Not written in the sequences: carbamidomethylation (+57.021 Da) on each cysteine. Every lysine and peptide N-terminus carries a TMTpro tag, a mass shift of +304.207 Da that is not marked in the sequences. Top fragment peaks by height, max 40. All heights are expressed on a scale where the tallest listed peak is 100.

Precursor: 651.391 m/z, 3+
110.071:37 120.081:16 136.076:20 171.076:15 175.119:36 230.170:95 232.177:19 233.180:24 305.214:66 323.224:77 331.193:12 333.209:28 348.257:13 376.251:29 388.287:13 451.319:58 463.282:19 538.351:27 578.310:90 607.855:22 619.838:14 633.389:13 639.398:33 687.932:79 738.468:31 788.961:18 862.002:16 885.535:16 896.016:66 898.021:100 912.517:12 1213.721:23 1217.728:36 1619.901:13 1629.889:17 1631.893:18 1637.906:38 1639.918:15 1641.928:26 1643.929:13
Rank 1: ASN[+0.9840]GKFVTSK, 99%
Formula: C69[13C]21H149N15[15N]6O25 | Bonds covered: 8 of 9 | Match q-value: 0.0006 | Precursor neutral mass: 1951.151 Da
Ions assigned:
120.08  imm F
305.21  whole tag
348.26  a_1
376.25  b_1
451.32  y_1
463.28  b_2
538.35  y_2
578.31  b_3
607.86  b_6^2
639.40  y_3
687.93  y_7^2
738.47  y_4
788.96  y_9^2
885.54  y_5

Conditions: The sample was prepared from Homo sapiens. Enzymatic digestion was performed using trypsin. Mass spectrometer Orbitrap Exploris 480, fragmentation HCD.